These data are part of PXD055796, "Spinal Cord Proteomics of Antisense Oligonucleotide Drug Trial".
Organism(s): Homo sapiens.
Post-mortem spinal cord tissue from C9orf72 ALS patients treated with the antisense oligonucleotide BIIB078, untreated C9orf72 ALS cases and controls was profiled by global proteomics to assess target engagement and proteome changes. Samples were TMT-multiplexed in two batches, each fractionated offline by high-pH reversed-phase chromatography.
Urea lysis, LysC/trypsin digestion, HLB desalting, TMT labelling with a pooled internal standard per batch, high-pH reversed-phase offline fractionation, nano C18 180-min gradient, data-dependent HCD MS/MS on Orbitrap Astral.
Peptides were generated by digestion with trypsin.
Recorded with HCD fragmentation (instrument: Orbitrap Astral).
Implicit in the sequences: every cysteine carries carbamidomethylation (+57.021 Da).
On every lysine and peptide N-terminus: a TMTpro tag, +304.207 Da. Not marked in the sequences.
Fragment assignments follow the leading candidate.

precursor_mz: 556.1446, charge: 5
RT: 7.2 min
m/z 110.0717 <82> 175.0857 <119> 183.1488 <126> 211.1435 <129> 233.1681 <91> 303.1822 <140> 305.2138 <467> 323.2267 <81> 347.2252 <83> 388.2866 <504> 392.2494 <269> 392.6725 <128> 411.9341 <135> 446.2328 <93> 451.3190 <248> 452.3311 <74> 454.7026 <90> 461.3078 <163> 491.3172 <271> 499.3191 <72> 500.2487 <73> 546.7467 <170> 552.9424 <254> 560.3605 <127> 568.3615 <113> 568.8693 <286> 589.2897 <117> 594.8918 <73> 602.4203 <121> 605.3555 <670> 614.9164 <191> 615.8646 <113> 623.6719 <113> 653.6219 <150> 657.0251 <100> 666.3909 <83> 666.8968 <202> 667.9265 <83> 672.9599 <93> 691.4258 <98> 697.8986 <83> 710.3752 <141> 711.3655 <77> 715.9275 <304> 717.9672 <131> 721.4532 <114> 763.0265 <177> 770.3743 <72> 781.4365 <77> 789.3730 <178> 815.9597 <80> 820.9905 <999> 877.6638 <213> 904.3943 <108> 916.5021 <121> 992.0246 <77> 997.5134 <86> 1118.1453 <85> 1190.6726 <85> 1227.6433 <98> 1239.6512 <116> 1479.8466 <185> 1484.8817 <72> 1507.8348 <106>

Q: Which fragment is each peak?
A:
- 451.3190: y1 +K
- 347.2252: y3++ +LE
- 615.8646: y7++
- 666.3909: y8++ +T
- 715.9275: y9++ +V
- 820.9905: y11++ +PL
- 392.2494: b1 +S
- 491.3172: b2 +V
- 605.3555: b3 +N
- 568.8693: b5++ +VK
- 560.3605: b5-NH3++
- 110.0717: H immonium
- 305.2138: intact tag

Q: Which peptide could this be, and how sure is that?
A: SVNVKPLVTHRFPLEK (near certain)
Probable second peptide in the scan: ILACDDLDEAAR/3 at m/z 555.95, with y4 446.2328, b3 602.4203, y7 789.3730, y8 904.3943